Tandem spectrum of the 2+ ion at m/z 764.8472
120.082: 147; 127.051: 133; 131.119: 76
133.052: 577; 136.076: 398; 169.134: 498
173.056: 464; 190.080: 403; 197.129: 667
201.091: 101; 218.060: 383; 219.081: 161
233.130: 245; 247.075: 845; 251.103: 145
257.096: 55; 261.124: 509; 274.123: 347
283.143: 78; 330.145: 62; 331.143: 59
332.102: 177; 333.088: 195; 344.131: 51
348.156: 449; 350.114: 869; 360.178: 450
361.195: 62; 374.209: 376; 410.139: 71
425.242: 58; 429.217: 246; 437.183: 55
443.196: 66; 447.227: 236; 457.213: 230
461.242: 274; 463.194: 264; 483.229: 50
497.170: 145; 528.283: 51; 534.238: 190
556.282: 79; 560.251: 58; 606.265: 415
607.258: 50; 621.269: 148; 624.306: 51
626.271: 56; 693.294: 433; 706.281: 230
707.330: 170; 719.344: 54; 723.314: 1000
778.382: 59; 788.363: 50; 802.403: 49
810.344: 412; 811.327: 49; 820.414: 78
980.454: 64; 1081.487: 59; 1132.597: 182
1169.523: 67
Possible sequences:
1) MDIPVYSPYLC[Carbamidomethyl]GN (confidence 99%)
Modified residues: carbamidomethylation on C11 | Calculated monoisotopic mass: 1527.6738 Da | Intensity explained: 54% | Bonds covered: 10 of 12 | Source protein: GDP-perosamine synthase (BruAb1_0544, Q57EK4) | Position in protein: 1-13 | Taxon: Brucella abortus | Cleavage: one end was not made by the enzyme | Stretches of unproven order: M1-D2, G12-N13
Fragment annotation: 136.076 [Imm-Y], 173.056 [y2-NH3], 190.080 [y2], 219.081 [a2], 247.075 [b2], 330.145 [internal-YSP-H2O], 331.143 [internal-LC[Carbamidomethyl]G], 332.102 [y3-H2O], 333.088 [y3-NH3], 348.156 [internal-YSP], 350.114 [y3], 374.209 [internal-PYL], 425.242 [internal-DIPV], 429.217 [a4], 437.183 [internal-YLC[Carbamidomethyl]], 447.227 [internal-PVYS], 457.213 [b4], 461.242 [internal-SPYL], 463.194 [y4], 528.283 [a5], 534.238 [internal-PYLC[Carbamidomethyl]], 556.282 [b5], 626.271 [y5], 706.281 [y6-NH3], 719.344 [b6], 723.314 [y6], 788.363 [b7-H2O], 810.344 [y7], 1169.523 [y10]

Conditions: Organism of origin: Brucella abortus. Peptides were produced with trypsin as the protease. Acquisition instrument: Q Exactive.